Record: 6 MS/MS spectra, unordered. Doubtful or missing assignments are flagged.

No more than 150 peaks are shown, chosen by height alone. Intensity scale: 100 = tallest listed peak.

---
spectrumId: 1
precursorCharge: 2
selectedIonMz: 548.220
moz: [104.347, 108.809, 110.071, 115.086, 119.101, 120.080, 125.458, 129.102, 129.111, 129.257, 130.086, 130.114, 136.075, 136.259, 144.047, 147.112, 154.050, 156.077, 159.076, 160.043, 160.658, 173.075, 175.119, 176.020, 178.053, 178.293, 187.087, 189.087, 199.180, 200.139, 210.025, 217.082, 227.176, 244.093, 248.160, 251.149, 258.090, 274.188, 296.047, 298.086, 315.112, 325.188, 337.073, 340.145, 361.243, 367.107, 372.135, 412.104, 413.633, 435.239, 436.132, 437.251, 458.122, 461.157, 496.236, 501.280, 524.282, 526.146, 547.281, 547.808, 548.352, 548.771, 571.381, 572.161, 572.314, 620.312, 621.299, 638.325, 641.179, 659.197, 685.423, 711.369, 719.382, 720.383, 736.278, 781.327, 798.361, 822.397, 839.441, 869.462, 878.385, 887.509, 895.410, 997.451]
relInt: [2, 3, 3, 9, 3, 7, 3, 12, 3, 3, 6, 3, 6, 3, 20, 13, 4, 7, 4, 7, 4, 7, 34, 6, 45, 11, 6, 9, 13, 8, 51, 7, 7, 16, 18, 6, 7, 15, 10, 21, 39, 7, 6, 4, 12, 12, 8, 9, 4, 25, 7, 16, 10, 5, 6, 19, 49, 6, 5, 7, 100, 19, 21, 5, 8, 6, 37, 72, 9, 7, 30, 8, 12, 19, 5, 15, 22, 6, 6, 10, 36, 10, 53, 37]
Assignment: no reliable match

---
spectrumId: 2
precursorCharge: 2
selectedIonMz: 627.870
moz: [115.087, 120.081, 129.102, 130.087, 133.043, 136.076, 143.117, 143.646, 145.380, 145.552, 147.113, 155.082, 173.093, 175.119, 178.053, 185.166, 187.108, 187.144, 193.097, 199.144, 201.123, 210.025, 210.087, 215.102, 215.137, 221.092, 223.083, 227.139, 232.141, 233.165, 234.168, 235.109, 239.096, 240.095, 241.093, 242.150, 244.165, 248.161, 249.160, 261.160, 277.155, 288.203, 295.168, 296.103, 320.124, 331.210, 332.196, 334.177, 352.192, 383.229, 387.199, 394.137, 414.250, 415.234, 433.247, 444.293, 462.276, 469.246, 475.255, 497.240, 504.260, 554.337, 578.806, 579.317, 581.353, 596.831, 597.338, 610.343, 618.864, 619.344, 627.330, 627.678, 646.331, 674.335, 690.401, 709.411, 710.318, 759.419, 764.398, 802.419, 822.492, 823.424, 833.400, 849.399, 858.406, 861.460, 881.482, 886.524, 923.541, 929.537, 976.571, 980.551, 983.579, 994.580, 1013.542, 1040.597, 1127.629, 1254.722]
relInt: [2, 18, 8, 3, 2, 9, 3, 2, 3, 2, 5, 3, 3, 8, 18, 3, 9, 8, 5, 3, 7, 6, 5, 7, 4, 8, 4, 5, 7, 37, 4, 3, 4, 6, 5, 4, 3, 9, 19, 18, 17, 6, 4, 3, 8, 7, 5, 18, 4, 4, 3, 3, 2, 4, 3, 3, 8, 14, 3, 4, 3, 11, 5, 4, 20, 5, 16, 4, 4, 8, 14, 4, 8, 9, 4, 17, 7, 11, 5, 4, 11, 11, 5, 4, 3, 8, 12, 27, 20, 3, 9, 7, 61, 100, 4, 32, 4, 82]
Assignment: FIATLQHIVGR
Estimated confidence: more likely than not
Peak assignments: 120.081 imm F, 175.119 y(1), 232.141 y(2), 233.165 a(2), 234.168 a(2) iso1, 261.160 b(2), 331.210 y(3), 332.196 b(3), 415.234 b(4)-H2O, 433.247 b(4), 444.293 y(4), 462.276 y(8)^2, 554.337 y(10)^2, 581.353 y(5), 618.864 prec-H2O^2, 709.411 y(6), 822.492 y(7), 923.541 y(8), 976.571 y(9)-H2O, 994.580 y(9)

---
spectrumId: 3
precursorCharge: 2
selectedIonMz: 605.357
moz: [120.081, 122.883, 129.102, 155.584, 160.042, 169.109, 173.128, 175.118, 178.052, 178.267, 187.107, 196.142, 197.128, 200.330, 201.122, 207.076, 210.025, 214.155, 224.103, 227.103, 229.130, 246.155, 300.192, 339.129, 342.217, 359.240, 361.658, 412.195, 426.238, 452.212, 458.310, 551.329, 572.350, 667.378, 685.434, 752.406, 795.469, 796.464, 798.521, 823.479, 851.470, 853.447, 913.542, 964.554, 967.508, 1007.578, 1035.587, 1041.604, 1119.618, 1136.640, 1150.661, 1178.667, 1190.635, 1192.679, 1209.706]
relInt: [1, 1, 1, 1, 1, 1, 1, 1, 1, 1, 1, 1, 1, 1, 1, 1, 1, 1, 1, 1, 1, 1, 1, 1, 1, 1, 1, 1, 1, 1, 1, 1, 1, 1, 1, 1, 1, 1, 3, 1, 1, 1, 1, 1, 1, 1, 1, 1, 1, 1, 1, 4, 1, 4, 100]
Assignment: SQVD[-18.0106]RLVALAR
Estimated confidence: less likely
Could also be: S[-18.0106]QVDRLVALAR, less likely
Localization is not certain.
Peak assignments (best match): 175.118 y(1), 229.130 y(2)-NH3, 246.155 y(2), 342.217 y(3)-NH3, 359.240 y(3), 426.238 b(8)^2, 798.521 y(7), 823.479 a(8), 851.470 b(8), 964.554 b(9), 1035.587 b(10), 1209.706 prec

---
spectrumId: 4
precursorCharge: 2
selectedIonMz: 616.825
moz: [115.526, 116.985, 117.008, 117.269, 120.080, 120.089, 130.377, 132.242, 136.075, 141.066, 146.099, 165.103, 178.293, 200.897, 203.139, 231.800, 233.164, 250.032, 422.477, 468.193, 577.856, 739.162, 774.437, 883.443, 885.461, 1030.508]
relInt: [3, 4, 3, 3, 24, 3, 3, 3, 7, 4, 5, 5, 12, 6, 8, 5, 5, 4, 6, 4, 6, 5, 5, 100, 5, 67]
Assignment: [+26.0157]-GGFNRPLDFIA
Estimated confidence: less likely
Peak assignments: 120.080 imm F, 141.066 b(2), 203.139 y(2), 883.443 b(8), 1030.508 b(9)

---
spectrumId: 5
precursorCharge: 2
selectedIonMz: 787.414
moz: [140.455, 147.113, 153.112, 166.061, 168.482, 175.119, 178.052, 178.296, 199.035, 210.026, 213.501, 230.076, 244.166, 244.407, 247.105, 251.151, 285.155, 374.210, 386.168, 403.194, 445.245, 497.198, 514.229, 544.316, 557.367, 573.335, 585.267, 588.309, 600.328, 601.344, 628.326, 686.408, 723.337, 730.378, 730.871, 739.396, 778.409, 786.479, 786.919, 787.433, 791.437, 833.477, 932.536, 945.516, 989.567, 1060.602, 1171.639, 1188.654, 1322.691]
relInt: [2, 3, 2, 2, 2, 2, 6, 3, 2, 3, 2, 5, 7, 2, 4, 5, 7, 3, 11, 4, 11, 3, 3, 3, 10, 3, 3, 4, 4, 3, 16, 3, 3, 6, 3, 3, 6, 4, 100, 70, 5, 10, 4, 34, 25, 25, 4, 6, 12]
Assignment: DNK[+27.9949]QAGVFEPTIVK
Estimated confidence: highly likely
Calculated mass: 1572.8148 Da
Bond coverage: 9 of 13
Peak assignments: 147.113 y(1), 230.076 b(2), 285.155 internal K[+27.9949]Q, 386.168 b(3), 497.198 b(4)-NH3, 514.229 b(4), 557.367 y(5), 585.267 b(5), 686.408 y(6), 723.337 b(7)-H2O, 778.409 prec-H2O^2, 833.477 y(7), 932.536 y(8), 989.567 y(9), 1060.602 y(10), 1171.639 y(11)-NH3, 1188.654 y(11)

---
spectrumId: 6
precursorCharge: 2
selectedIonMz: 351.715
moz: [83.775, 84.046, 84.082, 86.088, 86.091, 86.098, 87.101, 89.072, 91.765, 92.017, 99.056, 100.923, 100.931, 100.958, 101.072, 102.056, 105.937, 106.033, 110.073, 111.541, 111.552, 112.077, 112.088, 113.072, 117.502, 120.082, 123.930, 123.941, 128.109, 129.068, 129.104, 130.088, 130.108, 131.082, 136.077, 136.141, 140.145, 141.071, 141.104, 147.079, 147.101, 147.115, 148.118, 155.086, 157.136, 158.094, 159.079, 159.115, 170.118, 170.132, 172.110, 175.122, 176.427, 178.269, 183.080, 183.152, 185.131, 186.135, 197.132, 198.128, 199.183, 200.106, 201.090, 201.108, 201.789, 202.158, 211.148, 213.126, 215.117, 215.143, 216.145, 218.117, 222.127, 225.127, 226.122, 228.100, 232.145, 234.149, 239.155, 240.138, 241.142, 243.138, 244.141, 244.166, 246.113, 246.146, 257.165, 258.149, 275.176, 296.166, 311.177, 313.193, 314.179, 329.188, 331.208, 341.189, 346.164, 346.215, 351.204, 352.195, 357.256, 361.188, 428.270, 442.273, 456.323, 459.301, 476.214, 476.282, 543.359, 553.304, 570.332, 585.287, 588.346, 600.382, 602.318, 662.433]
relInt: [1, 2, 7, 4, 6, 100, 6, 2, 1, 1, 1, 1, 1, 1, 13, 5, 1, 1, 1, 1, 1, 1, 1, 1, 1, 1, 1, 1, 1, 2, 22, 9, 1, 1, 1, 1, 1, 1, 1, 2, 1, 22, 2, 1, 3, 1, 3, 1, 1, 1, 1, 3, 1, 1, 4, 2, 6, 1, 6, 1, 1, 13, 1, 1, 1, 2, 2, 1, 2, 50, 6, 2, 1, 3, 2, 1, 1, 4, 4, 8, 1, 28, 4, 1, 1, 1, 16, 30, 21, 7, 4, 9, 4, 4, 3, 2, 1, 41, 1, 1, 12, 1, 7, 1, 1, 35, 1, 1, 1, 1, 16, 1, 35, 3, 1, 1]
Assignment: unknown

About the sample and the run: Sample origin: Mus musculus. The study asks which proteins interact with the deneddylase SENP8 in the mouse spermatogonial cell line GC-1. Flag-tagged SENP8 was overexpressed and pulled down with anti-Flag beads, and the pull-down was compared with a negative control pull-down by label-free LC-MS/MS. Anti-Flag immunoprecipitation from transfected GC-1 cell lysates, SDS-PAGE, in-gel reduction, alkylation and tryptic digestion, C18 StageTip cleanup; nanoLC (Easy-nLC 1200) on Orbitrap Fusion Lumos, data-dependent HCD, label-free quantification. The enzyme used for digestion was trypsin. These spectra were measured on Orbitrap Fusion Lumos. Peaks come from MaxQuant's processed lists, in which most multiply charged fragments are given as 1+.